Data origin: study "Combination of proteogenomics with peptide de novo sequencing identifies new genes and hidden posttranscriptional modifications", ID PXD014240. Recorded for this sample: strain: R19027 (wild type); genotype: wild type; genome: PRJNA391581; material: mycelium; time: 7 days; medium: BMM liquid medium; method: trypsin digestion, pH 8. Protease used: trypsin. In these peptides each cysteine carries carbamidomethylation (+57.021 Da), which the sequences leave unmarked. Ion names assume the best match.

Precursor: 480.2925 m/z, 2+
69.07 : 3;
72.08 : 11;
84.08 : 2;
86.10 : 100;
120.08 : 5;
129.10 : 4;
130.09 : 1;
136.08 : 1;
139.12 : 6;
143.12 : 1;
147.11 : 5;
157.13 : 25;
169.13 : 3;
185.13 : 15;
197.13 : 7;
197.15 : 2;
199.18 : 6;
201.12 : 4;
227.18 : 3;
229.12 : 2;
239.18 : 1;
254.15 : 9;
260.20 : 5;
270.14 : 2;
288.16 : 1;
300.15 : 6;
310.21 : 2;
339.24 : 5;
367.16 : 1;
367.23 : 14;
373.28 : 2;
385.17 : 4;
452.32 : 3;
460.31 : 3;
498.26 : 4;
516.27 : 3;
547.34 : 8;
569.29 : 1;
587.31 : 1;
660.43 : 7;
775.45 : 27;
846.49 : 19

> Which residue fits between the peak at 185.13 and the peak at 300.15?
The peaks are 115.02 apart, matching aspartate (D) with residue mass 115.03.

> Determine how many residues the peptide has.
The peptide is 9 residues long.

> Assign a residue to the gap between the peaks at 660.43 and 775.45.
The residue mass of aspartate (D) is 115.03, which matches the gap of 115.02.

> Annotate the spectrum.
84.08 [immonium K-NH3] | 86.10 [immonium L/I] | 129.10 [y1-H2O] | 130.09 [y1-NH3] | 147.11 [y1] | 157.13 [a2] | 185.13 [b2] | 199.18 [internal LL-CO] | 201.12 [internal LS] | 227.18 [internal LL] | 229.12 [internal DL] | 260.20 [y2] | 270.14 [internal LSS-H2O] | 288.16 [internal LSS] | 300.15 [b3] | 373.28 [y3] | 460.31 [y4] | 547.34 [y5] | 569.29 [b6-H2O] | 587.31 [b6] | 660.43 [y6] | 775.45 [y7] | 846.49 [y8]

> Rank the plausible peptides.
* IADLSSLLK	secure, 99%